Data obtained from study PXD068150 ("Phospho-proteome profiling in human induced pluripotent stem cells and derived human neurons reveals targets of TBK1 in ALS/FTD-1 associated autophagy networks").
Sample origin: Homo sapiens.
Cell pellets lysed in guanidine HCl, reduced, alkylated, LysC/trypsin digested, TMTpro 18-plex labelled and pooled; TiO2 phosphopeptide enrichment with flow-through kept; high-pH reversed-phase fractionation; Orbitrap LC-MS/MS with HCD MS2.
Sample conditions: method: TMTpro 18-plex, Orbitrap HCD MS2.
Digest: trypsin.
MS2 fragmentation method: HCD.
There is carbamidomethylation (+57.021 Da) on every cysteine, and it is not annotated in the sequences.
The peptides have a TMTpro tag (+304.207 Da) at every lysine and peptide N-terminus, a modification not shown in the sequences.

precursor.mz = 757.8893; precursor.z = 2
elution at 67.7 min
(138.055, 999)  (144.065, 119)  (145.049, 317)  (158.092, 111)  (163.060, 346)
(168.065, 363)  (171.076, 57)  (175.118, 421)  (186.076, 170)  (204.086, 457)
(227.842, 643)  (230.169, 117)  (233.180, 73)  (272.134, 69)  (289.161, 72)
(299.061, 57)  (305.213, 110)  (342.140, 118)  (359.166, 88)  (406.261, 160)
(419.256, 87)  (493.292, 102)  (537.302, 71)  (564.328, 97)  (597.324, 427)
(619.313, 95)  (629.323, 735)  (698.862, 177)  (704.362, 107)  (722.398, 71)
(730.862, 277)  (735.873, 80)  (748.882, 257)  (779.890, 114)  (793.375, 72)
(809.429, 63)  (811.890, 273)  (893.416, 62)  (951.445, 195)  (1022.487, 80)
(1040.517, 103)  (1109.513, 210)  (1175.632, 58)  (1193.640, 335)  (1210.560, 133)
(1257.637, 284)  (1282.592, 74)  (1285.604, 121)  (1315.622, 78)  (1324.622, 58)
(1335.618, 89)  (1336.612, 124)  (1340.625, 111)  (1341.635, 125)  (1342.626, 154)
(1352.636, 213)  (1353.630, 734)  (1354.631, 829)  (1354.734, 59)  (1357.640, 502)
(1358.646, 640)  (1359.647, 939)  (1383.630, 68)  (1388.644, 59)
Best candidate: TSAGTSSSGVSNR (prob. 0.99)
Modified residues: only the fixed ones
Formula: C53[13C]7H104N18[15N]2O25
Cleavages seen: 9 of 12
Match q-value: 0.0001
Organism: Homo sapiens
Measured neutral mass: 1513.764 Da
Peak identities:
* 175.12 = y1
* 748.88 = prec-H2O++
* 1109.51 = y12
* 951.45 = y10
* 406.26 = b1
* 158.09 = y1-NH3
* 305.21 = whole tag
* 1040.52 = b9
* 493.29 = b2
* 564.33 = b3
* 619.31 = y6
* 359.17 = y3-NH3
* 1022.49 = y11
* 793.38 = y8
* 289.16 = y2
* 722.40 = b5
* 272.13 = y2-NH3
* 809.43 = b6